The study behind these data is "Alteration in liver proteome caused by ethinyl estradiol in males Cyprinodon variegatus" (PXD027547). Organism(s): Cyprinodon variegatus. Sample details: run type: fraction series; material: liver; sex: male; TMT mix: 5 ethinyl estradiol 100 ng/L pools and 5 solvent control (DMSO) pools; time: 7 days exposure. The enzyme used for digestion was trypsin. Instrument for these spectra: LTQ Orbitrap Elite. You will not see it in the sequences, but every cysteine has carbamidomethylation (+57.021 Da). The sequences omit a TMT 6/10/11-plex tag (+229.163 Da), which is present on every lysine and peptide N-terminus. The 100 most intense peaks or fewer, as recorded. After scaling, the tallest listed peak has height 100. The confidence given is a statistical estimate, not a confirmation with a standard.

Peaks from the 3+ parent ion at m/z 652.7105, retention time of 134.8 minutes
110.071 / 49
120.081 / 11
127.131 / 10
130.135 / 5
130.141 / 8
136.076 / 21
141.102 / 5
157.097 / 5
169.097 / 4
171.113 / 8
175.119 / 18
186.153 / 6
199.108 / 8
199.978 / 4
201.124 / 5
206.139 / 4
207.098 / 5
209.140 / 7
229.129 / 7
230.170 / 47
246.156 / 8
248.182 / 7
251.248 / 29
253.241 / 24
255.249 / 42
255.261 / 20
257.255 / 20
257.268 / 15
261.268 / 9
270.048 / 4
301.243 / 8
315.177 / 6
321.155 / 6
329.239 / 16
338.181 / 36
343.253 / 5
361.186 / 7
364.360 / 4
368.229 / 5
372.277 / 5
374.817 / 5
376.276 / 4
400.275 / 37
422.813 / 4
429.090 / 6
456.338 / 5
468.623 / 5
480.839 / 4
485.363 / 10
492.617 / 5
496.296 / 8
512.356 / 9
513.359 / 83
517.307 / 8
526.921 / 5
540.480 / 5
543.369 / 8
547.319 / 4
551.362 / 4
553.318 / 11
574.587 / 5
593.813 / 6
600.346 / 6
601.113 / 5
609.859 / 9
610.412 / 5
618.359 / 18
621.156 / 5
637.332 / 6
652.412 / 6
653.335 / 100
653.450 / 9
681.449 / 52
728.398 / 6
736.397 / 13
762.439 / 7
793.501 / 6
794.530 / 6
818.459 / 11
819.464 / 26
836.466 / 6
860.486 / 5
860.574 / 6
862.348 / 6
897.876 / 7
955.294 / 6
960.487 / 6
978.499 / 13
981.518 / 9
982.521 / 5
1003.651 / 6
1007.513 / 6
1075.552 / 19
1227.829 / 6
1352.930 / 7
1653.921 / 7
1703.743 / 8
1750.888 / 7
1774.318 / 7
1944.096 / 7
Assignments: 513.36 b3; 681.45 b5; 230.17 tag ion; 400.28 b2; 1075.55 y10; 175.12 y1; 618.36 y6; 329.24 b1; 978.50 y9; 127.13 reporter; 485.36 a3; 653.45 a5; 301.24 a1; 517.31 y5; 130.14 reporter; 246.16 y2; 229.13 y2-NH3; 960.49 y9-H2O; 728.40 y7-H2O; 600.35 y6-H2O; 794.53 b6; 610.41 b4; 372.28 a2; 130.14 reporter
Shortlist:
* VALPALSPTMQTGTIAR - 99%
Molecular formula: C83[13C]4H151N22[15N]O25S
Calculated monoisotopic mass: 1955.1077 Da
Precursor mass error: +1.0 ppm
Share of listed intensity explained: 34%
Observed mass: 1955.110 Da
Stretches of unproven order: T9-Q11, G13-I15